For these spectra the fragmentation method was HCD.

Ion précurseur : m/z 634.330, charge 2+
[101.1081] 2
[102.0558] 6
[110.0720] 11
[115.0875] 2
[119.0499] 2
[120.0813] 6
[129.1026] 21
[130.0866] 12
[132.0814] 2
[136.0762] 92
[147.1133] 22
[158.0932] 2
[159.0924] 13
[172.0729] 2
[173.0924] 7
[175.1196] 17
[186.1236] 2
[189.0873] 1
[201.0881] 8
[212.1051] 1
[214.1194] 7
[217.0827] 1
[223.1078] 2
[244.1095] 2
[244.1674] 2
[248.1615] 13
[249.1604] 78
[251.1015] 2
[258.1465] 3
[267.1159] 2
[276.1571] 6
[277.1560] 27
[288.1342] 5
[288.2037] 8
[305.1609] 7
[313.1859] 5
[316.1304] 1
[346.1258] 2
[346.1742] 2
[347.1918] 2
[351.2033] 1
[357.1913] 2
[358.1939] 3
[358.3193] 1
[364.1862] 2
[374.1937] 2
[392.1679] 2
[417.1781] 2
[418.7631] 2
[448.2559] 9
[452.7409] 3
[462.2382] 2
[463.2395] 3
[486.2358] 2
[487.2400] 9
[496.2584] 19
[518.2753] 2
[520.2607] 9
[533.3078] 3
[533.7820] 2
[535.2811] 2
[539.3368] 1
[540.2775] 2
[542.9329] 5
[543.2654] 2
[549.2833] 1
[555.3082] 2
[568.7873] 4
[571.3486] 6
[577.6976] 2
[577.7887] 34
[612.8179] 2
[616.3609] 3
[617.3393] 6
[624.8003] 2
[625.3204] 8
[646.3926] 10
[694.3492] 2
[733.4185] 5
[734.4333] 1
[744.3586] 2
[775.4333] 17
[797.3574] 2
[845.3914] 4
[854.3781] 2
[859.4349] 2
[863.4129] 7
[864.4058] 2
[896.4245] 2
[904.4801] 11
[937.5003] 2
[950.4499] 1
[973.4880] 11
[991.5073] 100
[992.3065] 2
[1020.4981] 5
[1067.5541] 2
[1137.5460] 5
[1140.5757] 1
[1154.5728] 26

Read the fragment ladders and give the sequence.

The 2+ precursor at m/z 634.330 corresponds to a neutral mass of 1266.645 Da.

y ladder (C-terminus first), start = water + proton (19.018):
y1 147.1133: +128.0955 = K
y2 248.1615: +101.0482 = T
y4 533.3078: +285.1463 = a gap, perhaps E + R, or V + W
y5 646.3926: +113.0848 = L/I
y6 775.4333: +129.0407 = E
y7 904.4801: +129.0468 = E
y8 991.5073: +87.0272 = S
y9 1154.5728: +163.0655 = Y
From the final y ion to the whole peptide (MH+): 113.08 = L/I

b ions read from the N-terminal end; the starting point is a proton (1.007):
b2 277.1560: +276.1487 = a gap, perhaps L/I + Y
b3 364.1862: +87.0302 = S
b ion 1020.4981: +656.3119 = an open gap
Gap between the last b ion and the whole peptide (MH+, less water): 229.14 = a gap, perhaps K + T

That gives LYSEEL(285.1463 Da)TK; these steps do not settle the rest. L = Leu or Ile.

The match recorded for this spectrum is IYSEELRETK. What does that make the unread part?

285.1463: RE, 285.144 by calculation
Whole peptide: calculated 1266.646 Da, measured 1266.645.

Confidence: 99%
Explained peaks: 991.5073 y(8) | 136.0762 Imm-Y | 249.1604 a(2) | 577.7887 y(9) 2+ | 277.1560 b(2) | 1154.5728 y(9) | 147.1133 y(1) | 129.1026 y(1)-H2O | 496.2584 y(8) 2+ | 775.4333 y(6) | 248.1615 y(2) | 130.0866 y(1)-NH3 | 973.4880 y(8)-H2O | 904.4801 y(7) | 646.3926 y(5) | 625.3204 precursor-H2O 2+ | 102.0558 Imm-E | 1137.5460 y(9)-NH3 | 1020.4981 b(8) | 568.7873 y(9)-H2O 2+ | 533.3078 y(4) | 452.7409 y(7) 2+ | 346.1258 internal SEE | 364.1862 b(3) | 346.1742 b(3)-H2O | 223.1078 internal YS-CO | 251.1015 internal YS | 101.1081 Imm-K | 189.0873 internal SE-CO | 217.0827 internal SE